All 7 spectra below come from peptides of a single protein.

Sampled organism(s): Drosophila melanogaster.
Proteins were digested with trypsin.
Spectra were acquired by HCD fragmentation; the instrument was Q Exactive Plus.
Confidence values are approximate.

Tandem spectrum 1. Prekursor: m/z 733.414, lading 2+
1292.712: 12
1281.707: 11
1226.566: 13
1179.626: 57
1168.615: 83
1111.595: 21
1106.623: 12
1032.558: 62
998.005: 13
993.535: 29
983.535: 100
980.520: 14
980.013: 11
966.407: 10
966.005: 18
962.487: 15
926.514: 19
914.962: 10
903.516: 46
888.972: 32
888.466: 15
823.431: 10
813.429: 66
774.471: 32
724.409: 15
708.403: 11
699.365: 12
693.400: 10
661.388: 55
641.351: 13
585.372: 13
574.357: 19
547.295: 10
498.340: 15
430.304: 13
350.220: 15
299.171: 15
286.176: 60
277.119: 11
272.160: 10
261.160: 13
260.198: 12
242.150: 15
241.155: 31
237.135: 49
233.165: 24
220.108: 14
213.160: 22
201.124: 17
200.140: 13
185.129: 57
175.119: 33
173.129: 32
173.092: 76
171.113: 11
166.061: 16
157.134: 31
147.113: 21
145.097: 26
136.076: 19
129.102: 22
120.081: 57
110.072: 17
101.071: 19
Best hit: LAIGQGIC(+125.05)SPLLR (firm)
Labelled peaks:
1292.712: 12 none
1281.707: 11 y11
1226.566: 13 none
1179.626: 57 none
1168.615: 83 y10
1111.595: 21 y9
1106.623: 12 none
1032.558: 62 none
998.005: 13 none
993.535: 29 none
983.535: 100 y8
980.520: 14 none
980.013: 11 none
966.407: 10 none
966.005: 18 none
962.487: 15 none
926.514: 19 y7
914.962: 10 none
903.516: 46 none
888.972: 32 none
888.466: 15 none
823.431: 10 none
813.429: 66 y6
774.471: 32 none
724.409: 15 precursor-H2O++
708.403: 11 none
699.365: 12 none
693.400: 10 none
661.388: 55 none
641.351: 13 y11++
585.372: 13 y5
574.357: 19 none
547.295: 10 y9-H2O++
498.340: 15 y4
430.304: 13 none
350.220: 15 none
299.171: 15 int IGQ
286.176: 60 none
277.119: 11 none
272.160: 10 none
261.160: 13 none
260.198: 12 none
242.150: 15 int AIG
241.155: 31 none
237.135: 49 none
233.165: 24 none
220.108: 14 none
213.160: 22 none
201.124: 17 none
200.140: 13 none
185.129: 57 b2
175.119: 33 y1
173.129: 32 none
173.092: 76 none
171.113: 11 none
166.061: 16 none
157.134: 31 a2
147.113: 21 none
145.097: 26 none
136.076: 19 none
129.102: 22 none
120.081: 57 none
110.072: 17 none
101.071: 19 immonium Q

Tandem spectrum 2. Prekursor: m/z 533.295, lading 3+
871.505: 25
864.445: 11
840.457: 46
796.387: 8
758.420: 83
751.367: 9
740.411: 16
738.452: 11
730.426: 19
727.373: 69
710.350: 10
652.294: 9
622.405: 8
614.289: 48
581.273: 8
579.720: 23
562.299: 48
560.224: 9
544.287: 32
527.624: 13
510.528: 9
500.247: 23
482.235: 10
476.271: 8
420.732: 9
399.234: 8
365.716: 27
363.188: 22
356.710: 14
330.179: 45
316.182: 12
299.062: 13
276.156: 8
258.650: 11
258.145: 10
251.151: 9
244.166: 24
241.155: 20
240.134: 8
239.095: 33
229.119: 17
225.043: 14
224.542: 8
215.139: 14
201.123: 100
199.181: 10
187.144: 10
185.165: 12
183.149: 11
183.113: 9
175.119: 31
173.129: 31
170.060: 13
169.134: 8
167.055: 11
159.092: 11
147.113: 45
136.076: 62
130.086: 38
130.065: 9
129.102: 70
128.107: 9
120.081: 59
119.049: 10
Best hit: EIRYPVILNHSEK (firm)
Labelled peaks:
871.505: 25 b7
864.445: 11 none
840.457: 46 y7
796.387: 8 none
758.420: 83 b6
751.367: 9 none
740.411: 16 b6-H2O
738.452: 11 none
730.426: 19 a6
727.373: 69 y6
710.350: 10 y6-NH3
652.294: 9 none
622.405: 8 none
614.289: 48 y5
581.273: 8 none
579.720: 23 none
562.299: 48 b4
560.224: 9 none
544.287: 32 b4-H2O
527.624: 13 precursor-NH3+++
510.528: 9 none
500.247: 23 y4
482.235: 10 y4-H2O
476.271: 8 none
420.732: 9 y7++
399.234: 8 b3
365.716: 27 none
363.188: 22 y3
356.710: 14 none
330.179: 45 b5++
316.182: 12 none
299.062: 13 none
276.156: 8 y2
258.650: 11 none
258.145: 10 y2-H2O
251.151: 9 none
244.166: 24 none
241.155: 20 none
240.134: 8 none
239.095: 33 none
229.119: 17 none
225.043: 14 none
224.542: 8 none
215.139: 14 a2
201.123: 100 none
199.181: 10 none
187.144: 10 none
185.165: 12 none
183.149: 11 none
183.113: 9 none
175.119: 31 none
173.129: 31 none
170.060: 13 none
169.134: 8 none
167.055: 11 none
159.092: 11 none
147.113: 45 y1
136.076: 62 immonium Y
130.086: 38 y1-NH3
130.065: 9 none
129.102: 70 y1-H2O
128.107: 9 none
120.081: 59 none
119.049: 10 none

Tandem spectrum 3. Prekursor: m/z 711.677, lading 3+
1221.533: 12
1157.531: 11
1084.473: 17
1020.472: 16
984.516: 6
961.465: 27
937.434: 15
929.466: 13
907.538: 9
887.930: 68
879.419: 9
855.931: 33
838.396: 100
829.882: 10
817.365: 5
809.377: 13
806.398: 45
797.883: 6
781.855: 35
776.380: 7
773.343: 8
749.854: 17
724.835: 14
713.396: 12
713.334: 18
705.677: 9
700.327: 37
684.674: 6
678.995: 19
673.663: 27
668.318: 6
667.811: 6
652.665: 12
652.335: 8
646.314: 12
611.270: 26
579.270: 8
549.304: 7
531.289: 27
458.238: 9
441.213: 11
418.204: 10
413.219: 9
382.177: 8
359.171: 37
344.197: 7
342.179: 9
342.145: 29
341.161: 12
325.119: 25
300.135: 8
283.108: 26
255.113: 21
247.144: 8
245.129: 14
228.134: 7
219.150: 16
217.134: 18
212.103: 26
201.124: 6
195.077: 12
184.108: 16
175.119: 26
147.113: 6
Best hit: NPFVLNNLHM(+15.99)QYDIQDR (firm)
Labelled peaks:
1221.533: 12 y9
1157.531: 11 y9-CH4SO
1084.473: 17 y8
1020.472: 16 y8-CH4SO
984.516: 6 none
961.465: 27 y15++
937.434: 15 y7
929.466: 13 y15-CH4SO++
907.538: 9 none
887.930: 68 y14++
879.419: 9 y14-NH3++
855.931: 33 y14-CH4SO++
838.396: 100 y13++
829.882: 10 y13-NH3++
817.365: 5 none
809.377: 13 y6
806.398: 45 y13-CH4SO++
797.883: 6 none
781.855: 35 y12++
776.380: 7 none
773.343: 8 y12-NH3++
749.854: 17 y12-CH4SO++
724.835: 14 y11++
713.396: 12 none
713.334: 18 none
705.677: 9 precursor-H2O+++
700.327: 37 none
684.674: 6 none
678.995: 19 none
673.663: 27 y16+++
668.318: 6 y10++ M+1
667.811: 6 y10++
652.665: 12 none
652.335: 8 none
646.314: 12 y5
611.270: 26 y9++
579.270: 8 y9-CH4SO++
549.304: 7 none
531.289: 27 y4
458.238: 9 b4
441.213: 11 b4-NH3
418.204: 10 y3
413.219: 9 none
382.177: 8 none
359.171: 37 b3
344.197: 7 int PFV
342.179: 9 int LNN
342.145: 29 b3-NH3
341.161: 12 b3-H2O
325.119: 25 none
300.135: 8 none
283.108: 26 none
255.113: 21 none
247.144: 8 int FV
245.129: 14 int PF
228.134: 7 int LN
219.150: 16 int FV-CO
217.134: 18 int PF-CO
212.103: 26 b2
201.124: 6 none
195.077: 12 b2-NH3
184.108: 16 a2
175.119: 26 y1
147.113: 6 none

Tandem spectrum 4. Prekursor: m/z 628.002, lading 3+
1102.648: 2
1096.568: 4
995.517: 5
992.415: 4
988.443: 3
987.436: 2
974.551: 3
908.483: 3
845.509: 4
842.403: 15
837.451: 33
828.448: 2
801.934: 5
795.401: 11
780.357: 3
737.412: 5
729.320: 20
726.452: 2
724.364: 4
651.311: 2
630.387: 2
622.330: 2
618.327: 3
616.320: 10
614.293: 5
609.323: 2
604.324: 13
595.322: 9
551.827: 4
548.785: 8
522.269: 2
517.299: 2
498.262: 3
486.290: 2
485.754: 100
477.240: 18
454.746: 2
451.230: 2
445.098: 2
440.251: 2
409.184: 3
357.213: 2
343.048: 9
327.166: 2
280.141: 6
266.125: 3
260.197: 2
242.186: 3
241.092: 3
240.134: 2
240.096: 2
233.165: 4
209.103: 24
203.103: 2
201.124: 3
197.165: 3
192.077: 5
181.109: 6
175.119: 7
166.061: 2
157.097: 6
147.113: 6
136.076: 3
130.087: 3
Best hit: AHAEIEEKESKLEQLK (firm)
Labelled peaks:
1102.648: 2 y9
1096.568: 4 none
995.517: 5 none
992.415: 4 none
988.443: 3 none
987.436: 2 none
974.551: 3 y8
908.483: 3 none
845.509: 4 y7
842.403: 15 none
837.451: 33 y14++
828.448: 2 y14-H2O++
801.934: 5 y13++
795.401: 11 none
780.357: 3 b7
737.412: 5 y12++
729.320: 20 none
726.452: 2 none
724.364: 4 none
651.311: 2 b6
630.387: 2 y5
622.330: 2 precursor-NH3+++
618.327: 3 none
616.320: 10 none
614.293: 5 none
609.323: 2 none
604.324: 13 y15+++
595.322: 9 none
551.827: 4 y9++
548.785: 8 none
522.269: 2 b5
517.299: 2 y4
498.262: 3 none
486.290: 2 none
485.754: 100 none
477.240: 18 none
454.746: 2 none
451.230: 2 int HAEI
445.098: 2 none
440.251: 2 none
409.184: 3 b4
357.213: 2 none
343.048: 9 none
327.166: 2 none
280.141: 6 b3
266.125: 3 none
260.197: 2 y2
242.186: 3 y2-H2O
241.092: 3 none
240.134: 2 none
240.096: 2 none
233.165: 4 none
209.103: 24 b2
203.103: 2 none
201.124: 3 none
197.165: 3 none
192.077: 5 none
181.109: 6 a2
175.119: 7 none
166.061: 2 none
157.097: 6 none
147.113: 6 y1
136.076: 3 none
130.087: 3 y1-NH3
Probably mixed in: GVTSLAEYKER, charge 2, m/z 626.83; its peaks: b2 at 157.097, y1 at 175.119, y4 at 595.322, y5 at 724.364, y6 at 795.401, y7 at 908.483, y8 at 995.517, y9 at 1096.568

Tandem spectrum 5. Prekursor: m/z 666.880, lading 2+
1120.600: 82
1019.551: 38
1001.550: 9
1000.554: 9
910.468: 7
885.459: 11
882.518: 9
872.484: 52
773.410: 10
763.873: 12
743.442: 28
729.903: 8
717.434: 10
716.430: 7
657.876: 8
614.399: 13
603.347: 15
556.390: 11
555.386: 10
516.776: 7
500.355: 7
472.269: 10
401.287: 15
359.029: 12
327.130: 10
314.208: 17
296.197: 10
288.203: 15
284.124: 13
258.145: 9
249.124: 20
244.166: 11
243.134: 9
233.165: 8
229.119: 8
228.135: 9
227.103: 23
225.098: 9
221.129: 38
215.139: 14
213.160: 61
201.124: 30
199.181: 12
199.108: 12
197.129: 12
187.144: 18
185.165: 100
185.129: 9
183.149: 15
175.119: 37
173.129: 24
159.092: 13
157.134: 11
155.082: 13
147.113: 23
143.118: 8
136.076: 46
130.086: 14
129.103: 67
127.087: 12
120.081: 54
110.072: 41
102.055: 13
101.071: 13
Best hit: LVTFEENVILR (firm)
Labelled peaks:
1120.600: 82 y9
1019.551: 38 y8
1001.550: 9 y8-H2O
1000.554: 9 none
910.468: 7 none
885.459: 11 none
882.518: 9 none
872.484: 52 y7
773.410: 10 none
763.873: 12 none
743.442: 28 y6
729.903: 8 none
717.434: 10 none
716.430: 7 none
657.876: 8 precursor-H2O++
614.399: 13 y5
603.347: 15 none
556.390: 11 none
555.386: 10 none
516.776: 7 none
500.355: 7 y4
472.269: 10 none
401.287: 15 y3
359.029: 12 none
327.130: 10 none
314.208: 17 b3
296.197: 10 b3-H2O
288.203: 15 y2
284.124: 13 none
258.145: 9 none
249.124: 20 int TF
244.166: 11 none
243.134: 9 none
233.165: 8 none
229.119: 8 none
228.135: 9 none
227.103: 23 none
225.098: 9 none
221.129: 38 int TF-CO
215.139: 14 none
213.160: 61 b2
201.124: 30 int VT
199.181: 12 none
199.108: 12 none
197.129: 12 none
187.144: 18 none
185.165: 100 a2
185.129: 9 none
183.149: 15 none
175.119: 37 y1
173.129: 24 int VT-CO
159.092: 13 none
157.134: 11 none
155.082: 13 none
147.113: 23 none
143.118: 8 none
136.076: 46 none
130.086: 14 none
129.103: 67 none
127.087: 12 none
120.081: 54 immonium F
110.072: 41 none
102.055: 13 immonium E
101.071: 13 none

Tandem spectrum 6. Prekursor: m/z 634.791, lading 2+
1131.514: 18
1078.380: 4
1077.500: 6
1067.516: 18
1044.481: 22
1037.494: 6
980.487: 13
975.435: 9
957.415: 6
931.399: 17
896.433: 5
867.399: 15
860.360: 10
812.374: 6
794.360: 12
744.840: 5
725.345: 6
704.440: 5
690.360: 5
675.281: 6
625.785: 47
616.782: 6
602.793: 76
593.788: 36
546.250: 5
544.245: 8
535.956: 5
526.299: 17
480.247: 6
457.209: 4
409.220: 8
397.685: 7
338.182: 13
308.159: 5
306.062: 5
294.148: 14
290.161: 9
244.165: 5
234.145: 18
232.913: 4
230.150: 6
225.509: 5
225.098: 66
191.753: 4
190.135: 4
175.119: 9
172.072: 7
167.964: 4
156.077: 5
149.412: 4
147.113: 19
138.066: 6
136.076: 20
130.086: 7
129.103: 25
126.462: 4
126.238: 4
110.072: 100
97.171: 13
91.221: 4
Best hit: HSIAGQMSYM(+15.99)K (firm)
Labelled peaks:
1131.514: 18 y10
1078.380: 4 none
1077.500: 6 none
1067.516: 18 y10-CH4SO
1044.481: 22 y9
1037.494: 6 none
980.487: 13 y9-CH4SO
975.435: 9 b9
957.415: 6 b9-H2O
931.399: 17 y8
896.433: 5 none
867.399: 15 y8-CH4SO
860.360: 10 y7
812.374: 6 b8
794.360: 12 b8-H2O
744.840: 5 none
725.345: 6 b7
704.440: 5 none
690.360: 5 none
675.281: 6 y5
625.785: 47 precursor-H2O++
616.782: 6 none
602.793: 76 precursor-CH4SO++
593.788: 36 none
546.250: 5 none
544.245: 8 y4
535.956: 5 none
526.299: 17 none
480.247: 6 y4-CH4SO
457.209: 4 y3
409.220: 8 b4
397.685: 7 b8-H2O++
338.182: 13 b3
308.159: 5 none
306.062: 5 none
294.148: 14 y2
290.161: 9 none
244.165: 5 none
234.145: 18 none
232.913: 4 none
230.150: 6 y2-CH4SO
225.509: 5 none
225.098: 66 b2
191.753: 4 none
190.135: 4 none
175.119: 9 none
172.072: 7 none
167.964: 4 none
156.077: 5 none
149.412: 4 none
147.113: 19 y1
138.066: 6 none
136.076: 20 immonium Y
130.086: 7 y1-NH3
129.103: 25 y1-H2O
126.462: 4 none
126.238: 4 none
110.072: 100 immonium H
97.171: 13 none
91.221: 4 none

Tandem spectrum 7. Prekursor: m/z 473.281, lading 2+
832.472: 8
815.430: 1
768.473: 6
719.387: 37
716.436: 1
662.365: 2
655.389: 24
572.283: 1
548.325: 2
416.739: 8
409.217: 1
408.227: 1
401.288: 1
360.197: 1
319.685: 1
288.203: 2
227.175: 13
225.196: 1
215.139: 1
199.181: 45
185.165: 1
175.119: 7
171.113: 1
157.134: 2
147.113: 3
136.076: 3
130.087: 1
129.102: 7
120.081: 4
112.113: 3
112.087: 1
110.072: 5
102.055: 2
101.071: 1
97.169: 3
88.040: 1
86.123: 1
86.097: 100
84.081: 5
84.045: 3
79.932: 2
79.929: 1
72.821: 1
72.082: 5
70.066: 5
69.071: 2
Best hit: ILGNM(+15.99)ILR (firm)
Labelled peaks:
832.472: 8 y7
815.430: 1 none
768.473: 6 y7-CH4SO
719.387: 37 y6
716.436: 1 none
662.365: 2 y5
655.389: 24 y6-CH4SO
572.283: 1 none
548.325: 2 y4
416.739: 8 y7++
409.217: 1 none
408.227: 1 y7-NH3++
401.288: 1 y3
360.197: 1 y6++
319.685: 1 none
288.203: 2 y2
227.175: 13 b2
225.196: 1 none
215.139: 1 none
199.181: 45 a2
185.165: 1 none
175.119: 7 y1
171.113: 1 int LG
157.134: 2 none
147.113: 3 none
136.076: 3 none
130.087: 1 none
129.102: 7 none
120.081: 4 none
112.113: 3 none
112.087: 1 immonium R-NH3
110.072: 5 none
102.055: 2 none
101.071: 1 none
97.169: 3 none
88.040: 1 none
86.123: 1 none
86.097: 100 immonium L/I
84.081: 5 none
84.045: 3 none
79.932: 2 none
79.929: 1 none
72.821: 1 none
72.082: 5 none
70.066: 5 none
69.071: 2 none

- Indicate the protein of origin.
  Inositol hexakisphosphate and diphosphoinositol-pentakisphosphate kinase (l(1)G0196, Q9VR59).